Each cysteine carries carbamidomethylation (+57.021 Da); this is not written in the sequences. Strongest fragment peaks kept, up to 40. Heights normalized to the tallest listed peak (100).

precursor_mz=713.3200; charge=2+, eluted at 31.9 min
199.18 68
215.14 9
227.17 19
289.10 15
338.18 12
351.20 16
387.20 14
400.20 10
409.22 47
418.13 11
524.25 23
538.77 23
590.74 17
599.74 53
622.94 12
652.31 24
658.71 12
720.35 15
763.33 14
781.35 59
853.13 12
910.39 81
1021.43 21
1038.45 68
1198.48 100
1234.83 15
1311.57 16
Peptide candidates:
* ILCQEEQDAYR at M+1, 90%
PTMs: only the fixed ones; Intensity explained: 83%; Bond coverage: 9 of 10; Protein match: Lys-63-specific deubiquitinase BRCC36 (BRCC3, P46736); Position in protein: 238-248; Species: Homo sapiens; Precursor neutral mass: 1424.625 Da (M+1 peak); Residues whose order the peaks leave open: Y10-R11
Matched peaks:
338.18: y2
409.22: y3
524.25: y4
652.31: y5
781.35: y6
910.39: y7
1038.45: y8
1198.48: y9
599.74: y9^2
1311.57: y10
227.17: b2
387.20: b3
763.33: y6-H2O
1021.43: y8-NH3
590.74: y9-H2O^2
199.18: a2
289.10: int. CQ

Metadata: The sample was sourced from Homo sapiens. Conditions of this sample: material: exosomes (extracellular vesicles) from AML blasts; clinical group: acute myeloid leukemia; method: LC-MS/MS, Q Exactive. Digestion protease: trypsin. Fragmentation mode: HCD.